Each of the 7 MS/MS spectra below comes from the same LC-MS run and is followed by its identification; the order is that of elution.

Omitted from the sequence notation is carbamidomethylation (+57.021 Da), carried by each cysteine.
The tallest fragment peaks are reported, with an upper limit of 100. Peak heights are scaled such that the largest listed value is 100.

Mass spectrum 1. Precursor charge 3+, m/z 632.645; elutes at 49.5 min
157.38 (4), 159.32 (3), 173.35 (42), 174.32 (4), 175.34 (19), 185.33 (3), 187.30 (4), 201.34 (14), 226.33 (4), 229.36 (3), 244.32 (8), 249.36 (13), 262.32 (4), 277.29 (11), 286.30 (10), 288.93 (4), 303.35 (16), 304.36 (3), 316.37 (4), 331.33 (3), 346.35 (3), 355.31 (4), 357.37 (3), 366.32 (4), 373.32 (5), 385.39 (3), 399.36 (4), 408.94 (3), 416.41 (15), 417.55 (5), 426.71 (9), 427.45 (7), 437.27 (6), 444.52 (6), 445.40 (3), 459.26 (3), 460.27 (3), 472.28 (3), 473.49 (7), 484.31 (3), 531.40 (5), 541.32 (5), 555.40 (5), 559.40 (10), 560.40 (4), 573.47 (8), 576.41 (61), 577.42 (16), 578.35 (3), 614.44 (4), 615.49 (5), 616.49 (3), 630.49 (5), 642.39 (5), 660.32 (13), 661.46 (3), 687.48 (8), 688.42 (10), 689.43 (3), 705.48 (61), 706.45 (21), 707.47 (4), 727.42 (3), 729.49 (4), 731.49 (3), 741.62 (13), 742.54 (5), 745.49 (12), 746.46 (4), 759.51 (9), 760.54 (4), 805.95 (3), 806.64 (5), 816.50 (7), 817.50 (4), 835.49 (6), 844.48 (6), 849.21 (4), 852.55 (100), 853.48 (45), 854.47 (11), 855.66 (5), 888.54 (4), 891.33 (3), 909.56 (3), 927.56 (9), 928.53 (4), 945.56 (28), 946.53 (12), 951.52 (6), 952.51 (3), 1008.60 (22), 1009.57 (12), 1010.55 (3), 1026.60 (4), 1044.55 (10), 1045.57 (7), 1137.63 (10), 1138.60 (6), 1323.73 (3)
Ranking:
1) TVDKESVEGVFECIQR - almost certain
Theoretical neutral mass: 1894.9095 Da | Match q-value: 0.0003
What each peak is:
* 173.35 = a(2)+
* 175.34 = y(1)+
* 201.34 = b(2)+
* 286.30 = y(2)-NH3+
* 303.35 = y(2)+
* 316.37 = b(3)+
* 399.36 = y(3)-NH3+
* 416.41 = y(3)+
* 417.55 = y(3)+ 13C
* 444.52 = b(4)+
* 473.49 = b(9)++
* 555.40 = b(5)-H2O+
* 559.40 = y(4)-NH3+
* 560.40 = y(4)-NH3+ 13C
* 573.47 = b(5)+
* 576.41 = y(4)+
* 577.42 = y(4)+ 13C
* 660.32 = b(6)+
* 661.46 = b(6)+ 13C
* 687.48 = y(5)-H2O+
* 688.42 = y(5)-NH3+
* 689.43 = y(5)-NH3+ 13C
* 705.48 = y(5)+
* 706.45 = y(5)+ 13C
* 759.51 = b(7)+
* 760.54 = b(7)+ 13C
* 835.49 = y(6)-NH3+
* 852.55 = y(6)+
* 853.48 = y(6)+ 13C
* 888.54 = b(8)+
* 927.56 = b(9)-H2O+
* 945.56 = b(9)+
* 946.53 = b(9)+ 13C
* 951.52 = y(7)+
* 952.51 = y(7)+ 13C
* 1008.60 = y(8)+
* 1009.57 = y(8)+ 13C
* 1026.60 = b(10)-H2O+
* 1044.55 = b(10)+
* 1045.57 = b(10)+ 13C
* 1137.63 = y(9)+
* 1138.60 = y(9)+ 13C
* 1323.73 = y(11)+

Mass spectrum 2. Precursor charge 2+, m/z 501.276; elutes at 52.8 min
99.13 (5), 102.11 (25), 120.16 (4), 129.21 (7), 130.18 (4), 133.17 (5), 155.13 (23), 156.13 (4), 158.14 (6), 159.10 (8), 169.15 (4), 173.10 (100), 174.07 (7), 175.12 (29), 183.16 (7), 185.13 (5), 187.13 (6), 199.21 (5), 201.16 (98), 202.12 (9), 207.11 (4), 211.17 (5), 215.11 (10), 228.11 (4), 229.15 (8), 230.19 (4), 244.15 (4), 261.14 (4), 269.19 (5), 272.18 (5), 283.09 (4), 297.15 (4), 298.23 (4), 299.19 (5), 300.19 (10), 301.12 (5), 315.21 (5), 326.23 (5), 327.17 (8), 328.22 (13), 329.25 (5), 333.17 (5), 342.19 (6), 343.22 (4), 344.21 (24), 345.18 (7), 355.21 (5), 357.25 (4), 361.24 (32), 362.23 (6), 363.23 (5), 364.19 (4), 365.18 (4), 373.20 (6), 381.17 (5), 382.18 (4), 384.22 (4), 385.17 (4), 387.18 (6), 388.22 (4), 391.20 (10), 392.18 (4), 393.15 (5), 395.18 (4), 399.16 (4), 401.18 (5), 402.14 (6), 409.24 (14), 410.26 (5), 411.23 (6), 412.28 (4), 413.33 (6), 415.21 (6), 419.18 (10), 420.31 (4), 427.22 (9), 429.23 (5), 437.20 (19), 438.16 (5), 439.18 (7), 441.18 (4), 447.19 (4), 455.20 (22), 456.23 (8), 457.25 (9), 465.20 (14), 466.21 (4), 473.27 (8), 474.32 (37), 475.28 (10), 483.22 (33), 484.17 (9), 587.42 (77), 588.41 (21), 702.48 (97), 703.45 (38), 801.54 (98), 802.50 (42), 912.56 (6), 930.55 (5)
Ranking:
1) AEVDLIWR - almost certain
Theoretical neutral mass: 1000.5342 Da | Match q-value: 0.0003
What each peak is:
* 158.14 = y(1)-NH3+
* 159.10 = immonium W
* 173.10 = a(2)+
* 175.12 = y(1)+
* 183.16 = b(2)-H2O+
* 201.16 = b(2)+
* 272.18 = a(3)+
* 300.19 = b(3)+
* 344.21 = y(2)-NH3+
* 361.24 = y(2)+
* 362.23 = y(2)+ 13C
* 415.21 = b(4)+
* 474.32 = y(3)+
* 475.28 = y(3)+ 13C
* 587.42 = y(4)+
* 588.41 = y(4)+ 13C
* 702.48 = y(5)+
* 703.45 = y(5)+ 13C
* 801.54 = y(6)+
* 802.50 = y(6)+ 13C
* 912.56 = y(7)-H2O+
* 930.55 = y(7)+

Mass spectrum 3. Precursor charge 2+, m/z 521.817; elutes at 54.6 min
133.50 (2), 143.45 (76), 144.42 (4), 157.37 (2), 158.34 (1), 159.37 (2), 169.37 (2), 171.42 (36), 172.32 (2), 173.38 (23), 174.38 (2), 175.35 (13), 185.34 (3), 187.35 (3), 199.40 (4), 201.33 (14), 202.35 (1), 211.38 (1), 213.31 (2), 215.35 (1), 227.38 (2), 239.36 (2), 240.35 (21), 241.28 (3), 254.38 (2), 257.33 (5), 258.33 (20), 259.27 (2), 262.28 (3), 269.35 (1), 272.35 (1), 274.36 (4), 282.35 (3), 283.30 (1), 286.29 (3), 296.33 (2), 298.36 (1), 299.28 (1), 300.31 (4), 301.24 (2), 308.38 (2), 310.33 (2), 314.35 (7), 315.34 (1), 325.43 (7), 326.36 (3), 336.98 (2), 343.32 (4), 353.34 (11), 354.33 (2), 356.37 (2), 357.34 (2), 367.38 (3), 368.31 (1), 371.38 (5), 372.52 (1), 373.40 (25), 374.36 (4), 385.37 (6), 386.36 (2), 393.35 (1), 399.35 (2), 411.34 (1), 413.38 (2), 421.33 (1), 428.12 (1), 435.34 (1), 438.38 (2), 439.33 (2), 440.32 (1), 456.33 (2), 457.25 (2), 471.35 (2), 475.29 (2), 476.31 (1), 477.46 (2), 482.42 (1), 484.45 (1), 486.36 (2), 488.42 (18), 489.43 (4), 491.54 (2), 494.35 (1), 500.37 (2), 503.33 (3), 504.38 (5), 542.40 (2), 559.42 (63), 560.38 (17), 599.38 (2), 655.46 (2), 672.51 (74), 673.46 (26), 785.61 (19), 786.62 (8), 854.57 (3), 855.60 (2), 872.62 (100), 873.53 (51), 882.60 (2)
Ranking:
1) AVSLLADVVR - almost certain
Theoretical neutral mass: 1041.6182 Da | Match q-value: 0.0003
What each peak is:
* 171.42 = b(2)+
* 175.35 = y(1)+
* 240.35 = b(3)-H2O+
* 257.33 = y(2)-NH3+
* 258.33 = b(3)+
* 274.36 = y(2)+
* 336.98 = y(6)++
* 343.32 = a(4)+
* 353.34 = b(4)-H2O+
* 354.33 = b(4)-H2O+ 13C
* 371.38 = b(4)+
* 372.52 = b(4)+ 13C
* 373.40 = y(3)+
* 374.36 = y(3)+ 13C
* 471.35 = y(4)-NH3+
* 488.42 = y(4)+
* 489.43 = y(4)+ 13C
* 559.42 = y(5)+
* 560.38 = y(5)+ 13C
* 672.51 = y(6)+
* 673.46 = y(6)+ 13C
* 785.61 = y(7)+
* 786.62 = y(7)+ 13C
* 854.57 = y(8)-H2O+
* 872.62 = y(8)+
* 873.53 = y(8)+ 13C

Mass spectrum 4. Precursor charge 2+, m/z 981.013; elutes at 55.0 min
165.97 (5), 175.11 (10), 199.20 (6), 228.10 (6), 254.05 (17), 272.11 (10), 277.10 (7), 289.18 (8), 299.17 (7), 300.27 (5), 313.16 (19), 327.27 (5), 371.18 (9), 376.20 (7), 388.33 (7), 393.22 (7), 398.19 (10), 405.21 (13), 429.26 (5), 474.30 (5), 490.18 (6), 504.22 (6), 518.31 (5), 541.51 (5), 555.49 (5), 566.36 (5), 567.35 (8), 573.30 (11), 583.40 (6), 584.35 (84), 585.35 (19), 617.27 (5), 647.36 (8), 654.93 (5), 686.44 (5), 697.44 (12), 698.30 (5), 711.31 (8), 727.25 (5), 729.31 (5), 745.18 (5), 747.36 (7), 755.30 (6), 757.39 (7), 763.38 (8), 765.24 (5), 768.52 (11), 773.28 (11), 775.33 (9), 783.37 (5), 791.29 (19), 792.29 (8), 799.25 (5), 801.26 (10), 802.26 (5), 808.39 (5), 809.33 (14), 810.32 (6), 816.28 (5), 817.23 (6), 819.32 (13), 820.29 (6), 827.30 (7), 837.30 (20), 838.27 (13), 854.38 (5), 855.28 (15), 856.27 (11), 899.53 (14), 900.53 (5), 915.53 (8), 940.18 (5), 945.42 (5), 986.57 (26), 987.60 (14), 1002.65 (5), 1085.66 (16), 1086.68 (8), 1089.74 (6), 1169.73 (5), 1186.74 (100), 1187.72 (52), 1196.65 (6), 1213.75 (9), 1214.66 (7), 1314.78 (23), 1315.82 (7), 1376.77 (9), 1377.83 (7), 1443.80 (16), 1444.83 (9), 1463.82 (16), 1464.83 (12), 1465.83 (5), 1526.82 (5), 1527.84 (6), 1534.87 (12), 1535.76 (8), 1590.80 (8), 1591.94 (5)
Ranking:
1) ASIVM(ox)EQPSSFAIPVVNR - almost certain
Theoretical neutral mass: 1960.0088 Da | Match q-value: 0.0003
What each peak is:
* 175.11 = y(1)+
* 254.05 = b(3)-H2O+
* 272.11 = b(3)+
* 289.18 = y(2)+
* 371.18 = b(4)+
* 388.33 = y(3)+
* 518.31 = b(5)+
* 566.36 = y(5)-H2O+
* 567.35 = y(5)-NH3+
* 584.35 = y(5)+
* 585.35 = y(5)+ 13C
* 647.36 = b(6)+
* 697.44 = y(6)+
* 698.30 = y(6)+ 13C
* 747.36 = a(7)+
* 757.39 = b(7)-H2O+
* 768.52 = y(7)+
* 775.33 = b(7)+
* 854.38 = b(8)-H2O+
* 855.28 = b(8)-NH3+
* 915.53 = y(8)+
* 1002.65 = y(9)+
* 1089.74 = y(10)+
* 1169.73 = y(11)-NH3+
* 1186.74 = y(11)+
* 1187.72 = y(11)+ 13C
* 1314.78 = y(12)+
* 1315.82 = y(12)+ 13C
* 1443.80 = y(13)+
* 1444.83 = y(13)+ 13C
* 1590.80 = y(14)+
* 1591.94 = y(14)+ 13C

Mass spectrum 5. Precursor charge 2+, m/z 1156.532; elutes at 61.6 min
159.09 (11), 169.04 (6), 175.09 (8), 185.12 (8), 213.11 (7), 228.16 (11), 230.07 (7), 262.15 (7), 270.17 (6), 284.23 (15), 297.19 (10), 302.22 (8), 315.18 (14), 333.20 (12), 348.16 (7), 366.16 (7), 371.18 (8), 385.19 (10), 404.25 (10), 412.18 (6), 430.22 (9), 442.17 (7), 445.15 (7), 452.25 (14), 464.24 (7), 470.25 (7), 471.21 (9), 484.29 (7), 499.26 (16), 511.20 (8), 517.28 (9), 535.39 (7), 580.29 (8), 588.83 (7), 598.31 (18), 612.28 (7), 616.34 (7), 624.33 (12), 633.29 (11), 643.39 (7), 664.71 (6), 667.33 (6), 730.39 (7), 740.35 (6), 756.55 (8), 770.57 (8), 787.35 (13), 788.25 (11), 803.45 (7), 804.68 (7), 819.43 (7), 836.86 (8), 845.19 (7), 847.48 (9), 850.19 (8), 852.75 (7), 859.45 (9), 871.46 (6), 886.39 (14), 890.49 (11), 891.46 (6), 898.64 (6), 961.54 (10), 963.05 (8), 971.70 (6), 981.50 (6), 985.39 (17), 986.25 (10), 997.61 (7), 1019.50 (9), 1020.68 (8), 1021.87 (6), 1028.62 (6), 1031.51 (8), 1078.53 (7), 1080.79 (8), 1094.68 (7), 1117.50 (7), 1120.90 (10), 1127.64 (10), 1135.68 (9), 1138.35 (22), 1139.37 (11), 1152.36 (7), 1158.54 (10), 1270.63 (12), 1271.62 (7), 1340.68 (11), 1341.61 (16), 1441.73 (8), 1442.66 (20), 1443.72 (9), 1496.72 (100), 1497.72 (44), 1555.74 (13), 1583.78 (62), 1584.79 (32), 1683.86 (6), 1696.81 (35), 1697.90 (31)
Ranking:
1) DSVQSVLSPELGDVVYCCER - almost certain
Theoretical neutral mass: 2311.0460 Da | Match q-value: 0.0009
What each peak is:
* 185.12 = b(2)-H2O+
* 284.23 = b(3)-H2O+
* 302.22 = b(3)+
* 412.18 = b(4)-H2O+
* 430.22 = b(4)+
* 464.24 = y(3)+
* 499.26 = b(5)-H2O+
* 517.28 = b(5)+
* 598.31 = b(6)-H2O+
* 616.34 = b(6)+
* 624.33 = y(4)+
* 787.35 = y(5)+
* 886.39 = y(6)+
* 898.64 = y(15)++
* 985.39 = y(7)+
* 986.25 = y(7)+ 13C
* 1127.64 = a(11)+
* 1270.63 = y(10)+
* 1271.62 = y(10)+ 13C
* 1496.72 = y(12)+
* 1497.72 = y(12)+ 13C
* 1583.78 = y(13)+
* 1584.79 = y(13)+ 13C
* 1696.81 = y(14)+
* 1697.90 = y(14)+ 13C

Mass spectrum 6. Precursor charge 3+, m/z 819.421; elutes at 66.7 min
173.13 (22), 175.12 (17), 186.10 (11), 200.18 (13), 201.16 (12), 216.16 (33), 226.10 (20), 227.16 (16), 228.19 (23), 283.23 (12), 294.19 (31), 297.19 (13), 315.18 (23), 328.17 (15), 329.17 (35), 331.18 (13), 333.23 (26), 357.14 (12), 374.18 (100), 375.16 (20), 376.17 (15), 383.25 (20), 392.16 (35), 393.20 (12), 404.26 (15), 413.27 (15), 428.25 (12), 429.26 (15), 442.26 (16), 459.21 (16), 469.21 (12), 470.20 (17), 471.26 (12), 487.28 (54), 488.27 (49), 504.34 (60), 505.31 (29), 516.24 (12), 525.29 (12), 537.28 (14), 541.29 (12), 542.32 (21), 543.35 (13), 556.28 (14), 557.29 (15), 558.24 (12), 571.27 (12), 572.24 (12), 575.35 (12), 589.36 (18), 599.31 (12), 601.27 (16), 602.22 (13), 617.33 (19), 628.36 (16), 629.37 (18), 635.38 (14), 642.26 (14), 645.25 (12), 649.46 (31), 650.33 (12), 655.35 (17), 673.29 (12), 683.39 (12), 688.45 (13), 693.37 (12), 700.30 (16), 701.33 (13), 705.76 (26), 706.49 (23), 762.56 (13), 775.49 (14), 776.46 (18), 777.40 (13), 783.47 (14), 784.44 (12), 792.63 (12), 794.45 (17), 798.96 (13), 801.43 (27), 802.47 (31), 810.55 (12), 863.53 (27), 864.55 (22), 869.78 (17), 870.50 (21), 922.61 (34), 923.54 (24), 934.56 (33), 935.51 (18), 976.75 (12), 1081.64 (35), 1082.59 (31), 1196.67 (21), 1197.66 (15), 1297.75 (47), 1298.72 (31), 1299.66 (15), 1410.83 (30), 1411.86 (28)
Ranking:
1) EDM(ox)LNVTNIITNCPHALPIFK - almost certain
Theoretical neutral mass: 2455.2240 Da | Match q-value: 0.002
What each peak is:
* 294.19 = y(2)+
* 374.18 = b(3)-H2O+
* 375.16 = b(3)-H2O+ 13C
* 392.16 = b(3)+
* 393.20 = b(3)+ 13C
* 413.27 = y(7)++
* 487.28 = b(4)-H2O+
* 504.34 = y(4)+
* 601.27 = b(5)-H2O+
* 617.33 = y(5)+
* 649.46 = y(11)++
* 688.45 = y(6)+
* 700.30 = b(6)-H2O+
* 762.56 = y(13)++
* 801.43 = b(7)-H2O+
* 922.61 = y(8)+
* 923.54 = y(8)+ 13C
* 976.75 = y(17)++
* 1196.67 = y(10)+
* 1197.66 = y(10)+ 13C
* 1297.75 = y(11)+
* 1298.72 = y(11)+ 13C
* 1410.83 = y(12)+
* 1411.86 = y(12)+ 13C

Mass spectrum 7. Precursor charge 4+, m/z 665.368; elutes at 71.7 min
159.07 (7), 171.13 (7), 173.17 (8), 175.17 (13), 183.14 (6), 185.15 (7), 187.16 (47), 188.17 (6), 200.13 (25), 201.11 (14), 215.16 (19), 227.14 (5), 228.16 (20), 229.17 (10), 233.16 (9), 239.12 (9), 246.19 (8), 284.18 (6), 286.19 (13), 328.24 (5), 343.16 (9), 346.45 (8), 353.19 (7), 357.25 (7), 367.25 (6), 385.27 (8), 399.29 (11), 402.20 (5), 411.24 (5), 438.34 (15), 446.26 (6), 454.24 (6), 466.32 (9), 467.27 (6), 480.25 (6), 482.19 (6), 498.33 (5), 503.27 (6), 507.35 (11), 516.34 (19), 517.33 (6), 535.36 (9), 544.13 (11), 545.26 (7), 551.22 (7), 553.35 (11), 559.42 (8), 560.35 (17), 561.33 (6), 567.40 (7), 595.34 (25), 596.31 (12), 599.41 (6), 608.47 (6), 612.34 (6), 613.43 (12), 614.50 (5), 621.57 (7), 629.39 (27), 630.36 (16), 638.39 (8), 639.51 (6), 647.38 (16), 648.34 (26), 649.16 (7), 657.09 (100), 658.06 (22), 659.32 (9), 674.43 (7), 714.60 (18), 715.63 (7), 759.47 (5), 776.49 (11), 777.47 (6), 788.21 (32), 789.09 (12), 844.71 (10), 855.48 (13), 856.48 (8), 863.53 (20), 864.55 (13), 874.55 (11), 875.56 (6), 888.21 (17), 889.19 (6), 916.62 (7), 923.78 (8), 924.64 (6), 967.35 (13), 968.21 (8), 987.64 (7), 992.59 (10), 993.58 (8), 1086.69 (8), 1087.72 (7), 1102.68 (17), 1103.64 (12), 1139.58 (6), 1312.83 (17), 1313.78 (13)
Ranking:
1) TLAVLDISASLFDPEGLNKEELKR - almost certain
Theoretical neutral mass: 2657.4276 Da | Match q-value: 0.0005
What each peak is:
* 175.17 = y(1)+
* 187.16 = a(2)+
* 215.16 = b(2)+
* 286.19 = b(3)+
* 367.25 = b(4)-H2O+
* 385.27 = b(4)+
* 399.29 = y(3)-NH3+
* 498.33 = b(5)+
* 544.13 = y(9)++
* 595.34 = b(6)-H2O+
* 596.31 = b(6)-H2O+ 13C
* 613.43 = b(6)+
* 614.50 = b(6)+ 13C
* 657.09 = y(11)++
* 674.43 = y(5)+
* 714.60 = y(12)++
* 788.21 = y(13)++
* 844.71 = y(14)++
* 888.21 = y(15)++
* 916.62 = y(7)+
* 923.78 = y(16)++
* 967.35 = y(17)++
* 1086.69 = y(9)+
* 1087.72 = y(9)+ 13C
* 1312.83 = y(11)+
* 1313.78 = y(11)+ 13C

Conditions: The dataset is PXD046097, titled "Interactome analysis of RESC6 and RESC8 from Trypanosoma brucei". Species sampled: Trypanosoma brucei. The study asks how the organizer protein RESC14 shapes protein interactions within the RNA editing substrate binding complex in Trypanosoma brucei mitochondria. RESC6 and RESC8 were TurboID-tagged in a RESC14 RNAi background, biotinylated mitochondrial proteins were pulled down with streptavidin, and the parental 29-13 cells served as the negative control. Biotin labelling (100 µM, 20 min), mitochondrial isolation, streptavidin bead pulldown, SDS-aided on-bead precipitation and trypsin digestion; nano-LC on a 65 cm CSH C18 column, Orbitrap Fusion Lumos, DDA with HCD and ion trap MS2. Recorded for this sample: strain: procyclic form 29-13; material: mitochondrial extract; extract: streptavidin pulldown of biotinylated proteins; genotype: RESC6-TurboID, RESC14 RNAi. Proteolytic enzyme: trypsin. Acquisition: HCD on Orbitrap Fusion Lumos. Expect fragment mass errors of up to 0.5 m/z.